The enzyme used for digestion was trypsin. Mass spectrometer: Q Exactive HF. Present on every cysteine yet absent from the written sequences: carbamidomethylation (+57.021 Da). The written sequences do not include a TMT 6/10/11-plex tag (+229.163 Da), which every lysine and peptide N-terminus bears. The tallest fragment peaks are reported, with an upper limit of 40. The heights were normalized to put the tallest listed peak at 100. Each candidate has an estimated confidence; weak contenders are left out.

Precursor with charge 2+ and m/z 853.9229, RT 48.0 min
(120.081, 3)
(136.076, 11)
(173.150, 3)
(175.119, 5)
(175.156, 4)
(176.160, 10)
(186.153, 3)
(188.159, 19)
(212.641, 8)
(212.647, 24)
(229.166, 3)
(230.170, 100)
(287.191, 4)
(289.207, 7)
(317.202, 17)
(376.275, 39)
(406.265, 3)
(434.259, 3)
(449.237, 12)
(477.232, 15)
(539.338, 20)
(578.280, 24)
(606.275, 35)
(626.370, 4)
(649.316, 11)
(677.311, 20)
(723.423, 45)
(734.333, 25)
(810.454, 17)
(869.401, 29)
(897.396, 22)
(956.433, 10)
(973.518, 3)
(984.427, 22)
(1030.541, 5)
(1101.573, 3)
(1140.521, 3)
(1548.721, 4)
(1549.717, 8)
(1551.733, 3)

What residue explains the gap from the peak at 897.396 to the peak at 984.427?
With a residue mass of 87.032, serine (S) matches the gap of 87.031.

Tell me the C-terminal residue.
Residue: lysine (K).

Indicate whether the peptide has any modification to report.
No modification to report.

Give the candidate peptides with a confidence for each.
SCEAGYSPSYK
Posterior probability: 0.99

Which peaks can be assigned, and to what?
[(136.076, "Y immonium"), (230.170, "whole tag"), (289.207, "a1"), (317.202, "b1"), (376.275, "y1"), (449.237, "a2"), (477.232, "b2"), (539.338, "y2"), (578.280, "a3"), (606.275, "b3"), (626.370, "y3"), (649.316, "a4"), (677.311, "b4"), (723.423, "y4"), (734.333, "b5"), (810.454, "y5"), (869.401, "a6"), (897.396, "b6"), (956.433, "a7"), (973.518, "y6"), (984.427, "b7"), (1030.541, "y7"), (1101.573, "y8")]